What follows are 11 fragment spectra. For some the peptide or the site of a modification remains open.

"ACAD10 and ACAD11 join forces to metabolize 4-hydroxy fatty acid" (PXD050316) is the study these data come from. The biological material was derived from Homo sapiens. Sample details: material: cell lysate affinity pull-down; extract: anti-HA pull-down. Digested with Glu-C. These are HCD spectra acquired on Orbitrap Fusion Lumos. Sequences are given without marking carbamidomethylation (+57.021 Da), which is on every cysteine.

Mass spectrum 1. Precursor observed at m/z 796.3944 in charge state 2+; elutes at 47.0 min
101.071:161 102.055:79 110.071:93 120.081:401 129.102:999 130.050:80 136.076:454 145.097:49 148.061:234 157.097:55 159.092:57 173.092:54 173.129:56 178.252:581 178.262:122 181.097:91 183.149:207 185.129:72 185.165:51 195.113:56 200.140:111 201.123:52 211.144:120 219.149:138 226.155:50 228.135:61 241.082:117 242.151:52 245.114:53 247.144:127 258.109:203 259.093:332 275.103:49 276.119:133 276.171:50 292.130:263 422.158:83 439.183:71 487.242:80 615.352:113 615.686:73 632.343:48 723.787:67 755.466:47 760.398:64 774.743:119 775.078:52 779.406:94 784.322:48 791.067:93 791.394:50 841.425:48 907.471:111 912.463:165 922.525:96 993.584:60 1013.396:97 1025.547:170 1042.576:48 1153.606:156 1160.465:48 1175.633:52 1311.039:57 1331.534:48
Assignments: imm Q = 101.07 | imm E = 102.06 | imm F = 120.08 | y_1-H2O = 130.05 | imm Y = 136.08 | y_1 = 148.06 | a_2 = 219.15 | b_2 = 247.14 | y_2-H2O = 258.11 | y_2-NH3 = 259.09 | y_2 = 276.12 | y_3-NH3 = 422.16 | y_3 = 439.18 | b_7 = 841.43 | b_8 = 912.46 | b_9 = 1025.55 | b_10 = 1153.61
Sequence: FVFKGFDALQYQE
Assignment confidence: 99%
Modified residues: none | Share of listed intensity explained: 37%

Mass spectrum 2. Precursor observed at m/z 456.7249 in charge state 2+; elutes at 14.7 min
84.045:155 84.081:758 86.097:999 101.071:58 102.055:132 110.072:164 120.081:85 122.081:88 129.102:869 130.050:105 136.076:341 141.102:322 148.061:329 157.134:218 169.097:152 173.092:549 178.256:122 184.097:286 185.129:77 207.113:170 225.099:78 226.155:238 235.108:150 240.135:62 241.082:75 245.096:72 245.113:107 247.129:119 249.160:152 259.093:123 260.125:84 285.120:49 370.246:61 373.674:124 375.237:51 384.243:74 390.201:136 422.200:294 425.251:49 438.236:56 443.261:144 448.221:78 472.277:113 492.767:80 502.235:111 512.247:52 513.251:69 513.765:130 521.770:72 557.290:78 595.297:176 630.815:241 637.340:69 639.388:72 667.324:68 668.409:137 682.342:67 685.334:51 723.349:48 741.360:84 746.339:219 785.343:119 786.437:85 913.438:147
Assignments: none
Sequence: unidentified

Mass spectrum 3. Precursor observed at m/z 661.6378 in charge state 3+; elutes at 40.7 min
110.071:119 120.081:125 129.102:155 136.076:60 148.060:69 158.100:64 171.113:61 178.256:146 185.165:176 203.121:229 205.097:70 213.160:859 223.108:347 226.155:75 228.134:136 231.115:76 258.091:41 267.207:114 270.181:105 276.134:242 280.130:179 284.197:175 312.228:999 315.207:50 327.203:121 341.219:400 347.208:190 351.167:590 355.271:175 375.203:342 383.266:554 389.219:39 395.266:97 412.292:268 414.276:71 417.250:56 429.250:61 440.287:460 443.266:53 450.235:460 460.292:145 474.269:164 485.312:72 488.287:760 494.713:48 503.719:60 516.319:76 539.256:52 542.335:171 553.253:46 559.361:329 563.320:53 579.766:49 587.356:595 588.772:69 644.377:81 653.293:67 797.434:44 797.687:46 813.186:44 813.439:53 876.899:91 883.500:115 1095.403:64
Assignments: none
Sequence: not identified

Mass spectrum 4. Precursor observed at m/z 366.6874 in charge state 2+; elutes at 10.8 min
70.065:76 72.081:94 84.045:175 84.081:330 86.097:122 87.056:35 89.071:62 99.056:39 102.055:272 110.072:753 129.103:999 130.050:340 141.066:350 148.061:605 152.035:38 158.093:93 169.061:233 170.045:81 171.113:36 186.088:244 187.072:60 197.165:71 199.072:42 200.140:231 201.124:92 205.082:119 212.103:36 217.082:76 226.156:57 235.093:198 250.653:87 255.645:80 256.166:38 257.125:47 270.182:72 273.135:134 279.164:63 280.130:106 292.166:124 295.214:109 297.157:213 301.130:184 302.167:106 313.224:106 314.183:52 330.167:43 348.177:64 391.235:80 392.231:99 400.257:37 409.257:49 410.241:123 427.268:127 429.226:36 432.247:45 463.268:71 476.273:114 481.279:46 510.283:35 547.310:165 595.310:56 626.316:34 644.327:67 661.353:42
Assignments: none
Sequence: no confident match

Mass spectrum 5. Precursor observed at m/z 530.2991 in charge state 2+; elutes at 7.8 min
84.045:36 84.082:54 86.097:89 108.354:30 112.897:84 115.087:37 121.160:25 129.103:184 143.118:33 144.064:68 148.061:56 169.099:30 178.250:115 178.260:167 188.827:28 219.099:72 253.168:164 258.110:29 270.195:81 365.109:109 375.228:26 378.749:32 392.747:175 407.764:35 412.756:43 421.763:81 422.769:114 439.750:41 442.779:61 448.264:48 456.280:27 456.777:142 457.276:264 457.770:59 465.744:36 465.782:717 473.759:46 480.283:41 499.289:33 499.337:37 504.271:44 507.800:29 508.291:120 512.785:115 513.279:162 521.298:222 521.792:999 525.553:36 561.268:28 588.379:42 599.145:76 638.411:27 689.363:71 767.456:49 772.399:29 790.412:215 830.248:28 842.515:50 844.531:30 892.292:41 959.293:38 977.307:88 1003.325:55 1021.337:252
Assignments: imm E-H2O = 84.05 | imm K-NH3 = 84.08 | imm L/I = 86.10 | y_1 = 148.06 | b_2-NH3 = 253.17 | y_2-H2O = 258.11 | b_2 = 270.20 | b_6(2+) = 392.75 | b_7-NH3(2+) = 448.26 | b_7(2+) = 456.78 | y_7(2+) = 473.76 | b_4 = 499.34 | prec-H2O(2+) = 521.30 | prec-NH3(2+) = 521.79 | y_4 = 561.27 | b_5-NH3 = 638.41 | y_5 = 689.36 | b_6-NH3 = 767.46 | y_6-H2O = 772.40 | y_6 = 790.41
Sequence: LRTKREQE
Assignment confidence: 98%
Modified residues: none | Share of listed intensity explained: 41%

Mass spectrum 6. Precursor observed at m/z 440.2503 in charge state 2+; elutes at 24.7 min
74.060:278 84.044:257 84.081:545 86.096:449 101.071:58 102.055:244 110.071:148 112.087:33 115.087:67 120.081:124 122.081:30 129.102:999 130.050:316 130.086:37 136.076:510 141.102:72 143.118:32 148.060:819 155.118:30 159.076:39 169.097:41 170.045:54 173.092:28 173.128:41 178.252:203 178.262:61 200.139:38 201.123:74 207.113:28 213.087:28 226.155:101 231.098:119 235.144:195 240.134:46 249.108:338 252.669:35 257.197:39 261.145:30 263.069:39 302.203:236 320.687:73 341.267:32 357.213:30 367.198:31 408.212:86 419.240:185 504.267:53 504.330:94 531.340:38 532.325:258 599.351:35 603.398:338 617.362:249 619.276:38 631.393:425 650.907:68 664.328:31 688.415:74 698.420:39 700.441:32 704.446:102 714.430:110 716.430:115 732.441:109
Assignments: imm T = 74.06 | imm E-H2O = 84.04 | imm L/I = 86.10 | imm E = 102.06 | imm R-NH3 = 112.09 | y_1-H2O = 130.05 | imm Y = 136.08 | y_1 = 148.06 | internal VT-CO = 173.13 | internal VT = 201.12 | y_2-H2O = 231.10 | a_2 = 235.14 | y_2 = 249.11 | b_3 = 419.24 | a_4 = 504.33 | b_4 = 532.33 | y_5-H2O = 599.35 | a_5 = 603.40 | y_5 = 617.36 | b_5 = 631.39 | y_6-H2O = 698.42 | a_6 = 704.45 | b_6-H2O = 714.43 | y_6 = 716.43 | b_6 = 732.44
Sequence: YVRLVTE
Assignment confidence: 98%
Modified residues: none | Share of listed intensity explained: 60%

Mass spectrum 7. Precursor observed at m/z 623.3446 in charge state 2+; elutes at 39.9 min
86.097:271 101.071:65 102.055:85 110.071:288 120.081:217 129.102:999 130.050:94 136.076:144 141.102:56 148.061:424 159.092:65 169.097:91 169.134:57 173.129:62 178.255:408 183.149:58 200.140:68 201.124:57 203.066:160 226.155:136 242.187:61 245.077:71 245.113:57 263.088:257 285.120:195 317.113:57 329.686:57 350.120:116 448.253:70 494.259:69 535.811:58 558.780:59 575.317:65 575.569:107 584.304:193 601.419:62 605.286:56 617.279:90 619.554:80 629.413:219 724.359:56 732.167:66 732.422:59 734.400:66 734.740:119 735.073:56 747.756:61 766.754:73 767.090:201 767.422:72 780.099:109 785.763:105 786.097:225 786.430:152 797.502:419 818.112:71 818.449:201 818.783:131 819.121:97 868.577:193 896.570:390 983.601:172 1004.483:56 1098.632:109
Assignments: imm L/I = 86.10 | imm E = 102.06 | imm F = 120.08 | y_1-H2O = 130.05 | y_1 = 148.06 | y_2-H2O = 245.08 | y_2 = 263.09 | y_3 = 350.12 | a_5 = 601.42 | y_6 = 617.28 | b_5 = 629.41 | b_7 = 797.50 | a_8 = 868.58 | b_8 = 896.57 | b_9 = 983.60 | b_10 = 1098.63
Sequence: LVRFLPAVSDE
Assignment confidence: 95%
Modified residues: none | Share of listed intensity explained: 35%

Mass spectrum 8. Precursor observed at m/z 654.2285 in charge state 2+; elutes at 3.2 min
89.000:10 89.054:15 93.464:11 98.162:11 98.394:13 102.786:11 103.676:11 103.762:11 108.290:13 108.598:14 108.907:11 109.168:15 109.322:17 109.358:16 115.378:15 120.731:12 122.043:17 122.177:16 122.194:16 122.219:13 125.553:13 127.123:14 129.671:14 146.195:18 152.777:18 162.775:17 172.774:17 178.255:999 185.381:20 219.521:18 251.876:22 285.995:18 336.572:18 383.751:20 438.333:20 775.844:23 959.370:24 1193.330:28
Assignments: none
Sequence: no peptide assigned

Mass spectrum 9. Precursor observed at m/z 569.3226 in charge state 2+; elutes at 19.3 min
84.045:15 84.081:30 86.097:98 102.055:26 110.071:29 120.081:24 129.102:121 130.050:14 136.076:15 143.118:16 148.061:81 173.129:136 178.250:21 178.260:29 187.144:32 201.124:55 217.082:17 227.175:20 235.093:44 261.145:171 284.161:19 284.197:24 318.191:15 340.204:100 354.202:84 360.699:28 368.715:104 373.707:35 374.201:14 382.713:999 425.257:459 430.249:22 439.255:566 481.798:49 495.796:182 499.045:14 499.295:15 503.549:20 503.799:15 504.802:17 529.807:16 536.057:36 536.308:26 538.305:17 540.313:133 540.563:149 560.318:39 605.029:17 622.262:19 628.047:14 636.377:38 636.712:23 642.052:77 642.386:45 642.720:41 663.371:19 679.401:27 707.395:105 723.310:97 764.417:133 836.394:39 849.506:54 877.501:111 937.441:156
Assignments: imm E-H2O = 84.05 | imm L/I = 86.10 | imm E = 102.06 | imm H = 110.07 | y_1-H2O = 130.05 | y_1 = 148.06 | internal IL = 227.18 | y_2 = 261.15 | internal GIL = 284.20 | b_6(2+) = 354.20 | b_7-H2O(2+) = 373.71 | b_7-NH3(2+) = 374.20 | b_7(2+) = 382.71 | b_8-H2O(2+) = 430.25 | b_8(2+) = 439.26 | b_9(2+) = 495.80 | prec-H2O(2+) = 560.32 | a_6 = 679.40 | b_6 = 707.40 | b_7 = 764.42 | a_8 = 849.51 | b_8 = 877.50
Sequence: LARQTHGILE
Assignment confidence: 90%
Modified residues: none | Share of listed intensity explained: 55%

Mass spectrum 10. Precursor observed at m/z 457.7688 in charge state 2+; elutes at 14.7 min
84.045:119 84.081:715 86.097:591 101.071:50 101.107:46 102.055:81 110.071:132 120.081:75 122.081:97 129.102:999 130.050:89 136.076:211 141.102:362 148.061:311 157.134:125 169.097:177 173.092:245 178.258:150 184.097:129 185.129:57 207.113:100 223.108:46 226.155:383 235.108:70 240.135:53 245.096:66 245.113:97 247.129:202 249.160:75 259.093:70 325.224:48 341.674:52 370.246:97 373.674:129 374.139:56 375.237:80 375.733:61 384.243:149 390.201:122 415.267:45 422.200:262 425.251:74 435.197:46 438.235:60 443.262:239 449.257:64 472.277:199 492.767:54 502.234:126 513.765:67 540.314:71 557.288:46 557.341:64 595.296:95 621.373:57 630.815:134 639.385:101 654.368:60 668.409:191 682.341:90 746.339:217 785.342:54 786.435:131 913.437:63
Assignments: imm E-H2O = 84.05 | imm K-NH3 = 84.08 | imm L/I = 86.10 | a_1 = 101.11 | imm E = 102.06 | y_1-H2O = 130.05 | y_1 = 148.06 | b_2-NH3 = 169.10 | y_2 = 247.13 | internal PKV = 325.22 | b_8-H2O(2+) = 375.24 | b_8-NH3(2+) = 375.73 | b_8(2+) = 384.24 | a_5 = 415.27 | b_5-H2O = 425.25 | b_5 = 443.26 | prec-NH3(2+) = 449.26 | y_4 = 472.28 | b_6 = 540.31 | b_7 = 668.41 | y_8 = 786.44
Sequence: KGGSLPKVE
Assignment confidence: 90%
Modified residues: none | Share of listed intensity explained: 39%

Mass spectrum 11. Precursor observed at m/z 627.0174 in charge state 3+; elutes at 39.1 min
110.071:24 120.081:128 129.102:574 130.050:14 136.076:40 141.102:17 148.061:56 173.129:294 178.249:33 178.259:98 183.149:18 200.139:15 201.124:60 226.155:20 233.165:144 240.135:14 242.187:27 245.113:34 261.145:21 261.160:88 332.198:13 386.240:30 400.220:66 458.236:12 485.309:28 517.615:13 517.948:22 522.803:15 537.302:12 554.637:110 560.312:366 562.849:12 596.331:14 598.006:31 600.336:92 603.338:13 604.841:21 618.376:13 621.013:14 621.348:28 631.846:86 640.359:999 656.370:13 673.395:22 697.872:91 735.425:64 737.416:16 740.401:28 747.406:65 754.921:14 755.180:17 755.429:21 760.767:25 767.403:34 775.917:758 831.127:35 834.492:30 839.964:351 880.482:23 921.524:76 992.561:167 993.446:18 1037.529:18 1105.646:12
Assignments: none
Sequence: unassigned